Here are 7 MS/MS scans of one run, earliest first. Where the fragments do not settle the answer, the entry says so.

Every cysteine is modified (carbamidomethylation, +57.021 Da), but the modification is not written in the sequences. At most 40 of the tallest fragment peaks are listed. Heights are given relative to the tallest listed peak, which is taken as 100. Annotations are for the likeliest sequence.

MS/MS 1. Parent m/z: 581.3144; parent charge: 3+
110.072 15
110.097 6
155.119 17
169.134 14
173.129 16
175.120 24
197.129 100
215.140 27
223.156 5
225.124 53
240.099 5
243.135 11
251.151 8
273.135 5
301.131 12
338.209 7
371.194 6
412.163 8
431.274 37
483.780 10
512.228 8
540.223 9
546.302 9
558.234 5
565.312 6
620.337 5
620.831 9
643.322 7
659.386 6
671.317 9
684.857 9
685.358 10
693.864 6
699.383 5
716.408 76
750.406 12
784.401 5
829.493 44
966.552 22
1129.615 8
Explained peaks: y_1 = 175.120 | y_3 = 431.274 | y_4 = 546.302 | y_5 = 659.386 | y_6 = 716.408 | y_7 = 829.493 | y_8 = 966.552 | y_8^2 = 483.780 | y_9 = 1129.615 | y_9^2 = 565.312 | y_11^2 = 693.864 | y_12^2 = 750.406 | b_2 = 243.135 | y_6-NH3 = 699.383 | y_10-H2O^2 = 620.337 | y_10-NH3^2 = 620.831 | y_11-H2O^2 = 684.857 | b_2-H2O = 225.124 | b_3-H2O = 338.209 | a_2 = 215.140 | internal HL-CO = 223.156 | internal HL = 251.151 | internal YH-CO = 273.135 | internal YH = 301.131 | internal LEQ = 371.194 | internal EQYH = 558.234 | imm H = 110.072 | y_11-H2O^2 M+1 = 685.358
Assignment: (+42.01)-SLLEQYHLGLDQKR 99%

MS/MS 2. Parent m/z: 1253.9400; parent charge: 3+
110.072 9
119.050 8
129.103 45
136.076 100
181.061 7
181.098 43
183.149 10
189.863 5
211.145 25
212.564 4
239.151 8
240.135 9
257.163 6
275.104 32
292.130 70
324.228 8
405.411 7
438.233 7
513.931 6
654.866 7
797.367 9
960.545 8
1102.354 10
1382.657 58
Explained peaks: y_3 = 438.233 | y_6 = 797.367 | y_11 = 1382.657 | b_2 = 292.130 | y_1-H2O = 129.103 | y_2-H2O = 257.163 | b_2-NH3 = 275.104 | internal PI-CO = 183.149 | internal PI = 211.145 | internal PII = 324.228 | imm H = 110.072 | imm Y = 136.076
Assignment: YQKPIIQ(+0.98)SEYGAETIAGFHQDPPLMFTEEYQK 25% or YQKPIIQSEYGAETIAGFHQ(+0.98)DPPLMFTEEYQK 25% or YQKPIIQSEYGAETIAGFHQDPPLMFTEEYQK picked at isotope +1 10%

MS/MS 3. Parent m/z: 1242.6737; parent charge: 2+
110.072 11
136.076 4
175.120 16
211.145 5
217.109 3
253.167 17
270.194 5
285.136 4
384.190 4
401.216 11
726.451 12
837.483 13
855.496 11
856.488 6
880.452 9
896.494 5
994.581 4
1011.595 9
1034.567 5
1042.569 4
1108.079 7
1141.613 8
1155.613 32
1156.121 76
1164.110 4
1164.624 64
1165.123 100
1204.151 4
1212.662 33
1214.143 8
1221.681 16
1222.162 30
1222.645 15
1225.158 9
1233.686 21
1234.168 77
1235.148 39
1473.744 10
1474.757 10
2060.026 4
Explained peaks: y_1 = 175.120 | y_3 = 401.216 | y_6 = 726.451 | y_7 = 855.496 | y_8 = 1011.595 | y_17^2 = 1108.079 | b_2 = 270.194 | b_7 = 896.494 | b_11 = 1473.744 | b_16^2 = 1042.569 | b_18^2 = 1155.613 | y_3-NH3 = 384.190 | y_7-H2O = 837.483 | y_8-NH3 = 994.581 | b_2-NH3 = 253.167 | b_9-NH3 = 1164.624 | prec-NH3^2 = 1234.168 | internal LP = 211.145 | internal HF = 285.136 | imm H = 110.072 | imm Y = 136.076 | b_18^2 M+1 = 1156.121 | b_11 M+1 = 1474.757
Assignment: LRHFVGWVWYEREVILPER 90%

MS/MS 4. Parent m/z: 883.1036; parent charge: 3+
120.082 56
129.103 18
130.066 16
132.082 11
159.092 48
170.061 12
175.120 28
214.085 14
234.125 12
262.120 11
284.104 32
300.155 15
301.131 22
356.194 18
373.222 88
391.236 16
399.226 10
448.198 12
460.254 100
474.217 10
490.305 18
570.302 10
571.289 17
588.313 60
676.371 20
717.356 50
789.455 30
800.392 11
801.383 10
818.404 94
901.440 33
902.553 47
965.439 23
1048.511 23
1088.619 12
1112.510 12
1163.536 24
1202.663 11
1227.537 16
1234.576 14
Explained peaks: y_1 = 175.120 | y_3 = 373.222 | y_4 = 460.254 | y_5 = 588.313 | y_6 = 717.356 | y_7 = 818.404 | y_8 = 965.439 | y_9 = 1112.510 | y_10 = 1227.537 | b_3 = 391.236 | b_4 = 490.305 | b_6 = 676.371 | b_7 = 789.455 | b_9 = 1088.619 | b_10 = 1202.663 | y_3-NH3 = 356.194 | y_5-H2O = 570.302 | y_5-NH3 = 571.289 | y_7-H2O = 800.392 | y_7-NH3 = 801.383 | y_8-CH4SO = 901.440 | y_8-H2O^2 = 474.217 | y_9-CH4SO = 1048.511 | y_10-CH4SO = 1163.536 | y_11-CH4SO = 1234.576 | internal NF-CO = 234.125 | internal NF = 262.120 | internal GEL = 300.155 | internal WN = 301.131 | internal VGEL = 399.226 | internal WNF = 448.198 | imm F = 120.082 | imm W = 159.092
Assignment: KYVVGELIWNFADFM(+15.99)TEQSPTR 99%

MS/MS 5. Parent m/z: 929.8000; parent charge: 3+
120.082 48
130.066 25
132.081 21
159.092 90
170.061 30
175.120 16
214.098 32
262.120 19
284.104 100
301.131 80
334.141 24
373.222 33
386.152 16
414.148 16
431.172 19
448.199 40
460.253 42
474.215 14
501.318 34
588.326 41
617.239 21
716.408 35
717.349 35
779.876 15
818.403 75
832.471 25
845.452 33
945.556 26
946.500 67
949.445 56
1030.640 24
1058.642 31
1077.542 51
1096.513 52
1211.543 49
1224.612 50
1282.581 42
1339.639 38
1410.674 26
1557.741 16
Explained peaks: y_1 = 175.120 | y_3 = 373.222 | y_4 = 460.253 | y_6 = 717.349 | y_7 = 818.403 | y_8 = 949.445 | y_9 = 1096.513 | y_10 = 1211.543 | y_11 = 1282.581 | b_7 = 832.471 | b_8 = 945.556 | b_9 = 1058.642 | a_9 = 1030.640 | internal NF = 262.120 | internal WN = 301.131 | internal FAD = 334.141 | internal WNF = 448.199 | imm F = 120.082 | imm W = 159.092
Assignment: RKYVVGELIWNFADFMTEQSPTR 90%

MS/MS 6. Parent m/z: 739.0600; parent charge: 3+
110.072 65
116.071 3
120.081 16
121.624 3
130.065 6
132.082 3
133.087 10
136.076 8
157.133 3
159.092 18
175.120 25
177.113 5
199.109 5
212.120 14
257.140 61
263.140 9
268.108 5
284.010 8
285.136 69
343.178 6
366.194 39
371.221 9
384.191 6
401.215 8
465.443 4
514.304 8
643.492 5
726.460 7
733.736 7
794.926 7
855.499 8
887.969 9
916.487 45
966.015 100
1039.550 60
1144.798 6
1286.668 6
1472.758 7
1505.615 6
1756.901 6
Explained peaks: y_1 = 175.120 | y_3 = 401.215 | y_4 = 514.304 | y_6 = 726.460 | y_7 = 855.499 | y_12^2 = 794.926 | y_13^2 = 887.969 | y_14^2 = 916.487 | y_15^2 = 966.015 | y_16^2 = 1039.550 | b_2 = 285.136 | y_3-NH3 = 384.191 | y_10-NH3 = 1286.668 | y_11-NH3 = 1472.758 | b_3-H2O = 366.194 | a_2 = 257.140 | internal VGW = 343.178 | imm H = 110.072 | imm F = 120.081 | imm Y = 136.076 | imm W = 159.092
Assignment: HFVGWVWYEREVILPER 90%

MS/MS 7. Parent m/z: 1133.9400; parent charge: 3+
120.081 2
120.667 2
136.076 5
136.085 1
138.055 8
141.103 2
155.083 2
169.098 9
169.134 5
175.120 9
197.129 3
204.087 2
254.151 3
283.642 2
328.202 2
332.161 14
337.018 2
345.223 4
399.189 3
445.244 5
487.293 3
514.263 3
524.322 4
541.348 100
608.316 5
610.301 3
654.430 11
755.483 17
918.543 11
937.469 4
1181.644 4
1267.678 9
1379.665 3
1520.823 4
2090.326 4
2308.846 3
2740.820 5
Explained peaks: y_1 = 175.120 | y_3 = 345.223 | y_5 = 541.348 | y_6 = 654.430 | y_7 = 755.483 | y_8 = 918.543 | y_11 = 1267.678 | y_14 = 1520.823 | b_2 = 169.098 | b_3 = 332.161 | b_4 = 445.244 | b_5 = 608.316 | b_8 = 937.469 | y_3-NH3 = 328.202 | y_5-NH3 = 524.322 | a_2 = 141.103 | internal GP = 155.083 | internal PV-CO = 169.134 | internal PV = 197.129 | internal GPV = 254.151 | internal PVSD = 399.189 | imm F = 120.081 | imm Y = 136.076
Assignment: PAYLYSLEVQLTAQTSLGPVSDFYTLPVGIR picked at isotope +1 90%

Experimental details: Taxon: Homo sapiens. Digest: trypsin. Fragmentation = HCD.